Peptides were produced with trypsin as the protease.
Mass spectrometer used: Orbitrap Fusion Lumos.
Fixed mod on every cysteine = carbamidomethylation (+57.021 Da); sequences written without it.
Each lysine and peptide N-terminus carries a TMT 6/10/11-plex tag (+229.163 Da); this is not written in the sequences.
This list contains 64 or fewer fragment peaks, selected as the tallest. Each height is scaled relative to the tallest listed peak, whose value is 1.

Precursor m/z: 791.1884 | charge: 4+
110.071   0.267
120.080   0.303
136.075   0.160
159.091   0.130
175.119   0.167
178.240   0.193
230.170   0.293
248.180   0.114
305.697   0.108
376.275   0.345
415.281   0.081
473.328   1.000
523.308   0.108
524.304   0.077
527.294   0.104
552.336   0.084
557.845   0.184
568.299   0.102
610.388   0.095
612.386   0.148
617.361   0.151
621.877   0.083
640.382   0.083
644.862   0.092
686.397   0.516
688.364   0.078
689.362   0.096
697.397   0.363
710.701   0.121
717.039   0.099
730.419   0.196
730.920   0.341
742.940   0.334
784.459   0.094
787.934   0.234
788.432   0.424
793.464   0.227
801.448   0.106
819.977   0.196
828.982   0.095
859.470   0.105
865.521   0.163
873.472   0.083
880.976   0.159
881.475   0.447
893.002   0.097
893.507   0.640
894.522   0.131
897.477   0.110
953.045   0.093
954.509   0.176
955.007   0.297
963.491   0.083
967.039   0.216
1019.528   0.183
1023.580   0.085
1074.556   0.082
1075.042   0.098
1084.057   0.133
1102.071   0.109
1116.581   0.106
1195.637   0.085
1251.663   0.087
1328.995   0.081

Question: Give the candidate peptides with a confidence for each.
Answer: KIEIGDGAELTAEFLYDEVHPK
Confidence: very strong

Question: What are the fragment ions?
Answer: 110.071: Imm-H; 120.080: Imm-F; 136.075: Imm-Y; 230.170: cleaved tag; 305.697: y3++; 376.275: y1+; 415.281: b3++; 473.328: y2+; 557.845: b6++; 610.388: y3+; 621.877: b8++; 686.397: b9++; 742.940: b10++; 784.459: b11-H2O++; 793.464: b11++; 819.977: b12-H2O++; 828.982: b12++; 893.507: b13++; 967.039: b14++; 1023.580: b15++; 1116.581: y7+

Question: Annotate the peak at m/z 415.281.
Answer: At m/z 415.281: b3++, corresponding to the first 3 residues (KIE), charge 2+.